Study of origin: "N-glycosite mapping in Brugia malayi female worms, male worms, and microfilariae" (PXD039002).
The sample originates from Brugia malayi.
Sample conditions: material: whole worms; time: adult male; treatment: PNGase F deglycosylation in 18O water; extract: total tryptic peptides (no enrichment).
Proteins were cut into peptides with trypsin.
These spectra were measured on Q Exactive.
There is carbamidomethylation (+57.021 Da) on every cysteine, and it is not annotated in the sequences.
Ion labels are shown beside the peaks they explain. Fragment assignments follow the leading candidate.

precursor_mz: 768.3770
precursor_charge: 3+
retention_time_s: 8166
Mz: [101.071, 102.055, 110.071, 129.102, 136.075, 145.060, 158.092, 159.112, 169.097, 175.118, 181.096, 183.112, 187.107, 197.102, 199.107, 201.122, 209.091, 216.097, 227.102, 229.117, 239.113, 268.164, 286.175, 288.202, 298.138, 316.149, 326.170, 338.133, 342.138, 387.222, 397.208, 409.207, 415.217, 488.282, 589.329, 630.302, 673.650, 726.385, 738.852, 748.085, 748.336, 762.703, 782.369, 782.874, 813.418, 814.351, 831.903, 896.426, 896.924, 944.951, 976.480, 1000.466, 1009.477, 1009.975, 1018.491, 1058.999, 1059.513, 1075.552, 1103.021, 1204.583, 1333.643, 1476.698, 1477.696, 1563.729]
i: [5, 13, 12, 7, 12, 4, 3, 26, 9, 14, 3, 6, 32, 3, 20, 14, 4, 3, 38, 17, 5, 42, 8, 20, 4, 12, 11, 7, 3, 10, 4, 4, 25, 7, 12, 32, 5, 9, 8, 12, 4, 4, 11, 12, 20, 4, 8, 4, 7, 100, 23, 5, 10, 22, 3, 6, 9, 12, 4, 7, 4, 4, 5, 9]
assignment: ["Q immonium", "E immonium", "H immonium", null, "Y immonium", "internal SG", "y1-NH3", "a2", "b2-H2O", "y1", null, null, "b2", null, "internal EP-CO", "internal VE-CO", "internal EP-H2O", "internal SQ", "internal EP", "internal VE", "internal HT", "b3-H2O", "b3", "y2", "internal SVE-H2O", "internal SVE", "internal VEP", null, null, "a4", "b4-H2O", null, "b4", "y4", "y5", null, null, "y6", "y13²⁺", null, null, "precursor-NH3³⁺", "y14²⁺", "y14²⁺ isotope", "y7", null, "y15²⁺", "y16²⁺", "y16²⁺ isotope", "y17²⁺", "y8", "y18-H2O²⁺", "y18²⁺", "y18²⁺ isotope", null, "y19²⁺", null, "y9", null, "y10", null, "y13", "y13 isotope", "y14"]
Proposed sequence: VSVEPEVSGSQEVYSHTAELR
Reliability: 0.99
Formula: C98H155N27O37; Precursor mass error: +0.6 ppm; Explained intensity: 86%; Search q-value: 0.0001